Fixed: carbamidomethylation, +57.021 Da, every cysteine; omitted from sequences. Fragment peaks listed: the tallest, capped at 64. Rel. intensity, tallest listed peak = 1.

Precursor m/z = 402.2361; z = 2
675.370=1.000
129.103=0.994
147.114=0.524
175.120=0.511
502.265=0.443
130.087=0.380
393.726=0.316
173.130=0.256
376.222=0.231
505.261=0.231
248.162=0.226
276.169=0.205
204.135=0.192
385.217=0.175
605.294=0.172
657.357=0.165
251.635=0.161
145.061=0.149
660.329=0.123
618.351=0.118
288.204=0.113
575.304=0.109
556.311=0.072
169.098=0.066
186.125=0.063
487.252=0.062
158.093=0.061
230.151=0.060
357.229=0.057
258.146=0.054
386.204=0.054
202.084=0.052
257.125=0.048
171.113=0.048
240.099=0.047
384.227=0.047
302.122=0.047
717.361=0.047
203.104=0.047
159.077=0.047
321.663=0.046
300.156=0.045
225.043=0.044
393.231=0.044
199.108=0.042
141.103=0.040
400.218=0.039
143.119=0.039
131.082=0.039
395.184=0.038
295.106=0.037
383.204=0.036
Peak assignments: 147.114 [y1 +K]; 248.162 [y2 +T]; 376.222 [y4 +GA]; 505.261 [y5 +E]; 618.351 [y6 +I]; 675.370 [y7 +G]; 186.125 [b2 +KG]; 556.311 [b6]; 657.357 [b7 +T]; 129.103 [y1-H2O]; 130.087 [y1-NH3]; 230.151 [y2-H2O]; 487.252 [y5-H2O]; 169.098 [b2-NH3]; 393.231 [precursor-H2O(2+)]; 393.726 [precursor-NH3(2+)]; 143.119 [internal GI-CO]; 171.113 [internal GI]; 300.156 [internal GIE]
ID: KGIEGATK
Confidence: very high
Chemical formula: C34H62N10O12 | Theoretical neutral mass: 802.4549 Da | Mass error: +3.5 ppm | Explained intensity: 57% | Backbone bonds with an ion: 6 of 7 | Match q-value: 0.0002 | Measured neutral mass: 802.458 Da

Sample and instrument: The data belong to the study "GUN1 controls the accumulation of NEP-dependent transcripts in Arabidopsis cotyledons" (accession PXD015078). Sample from Arabidopsis thaliana. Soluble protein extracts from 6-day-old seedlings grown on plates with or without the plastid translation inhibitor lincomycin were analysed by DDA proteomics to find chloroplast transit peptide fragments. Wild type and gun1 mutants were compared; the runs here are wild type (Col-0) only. The sample: strain: Col-0; genotype: wild type; material: seedlings (cotyledons); treatment: lincomycin; time: 6 days after sowing; extract: soluble protein fraction. Digestion enzyme: trypsin. Instrument | Q Exactive.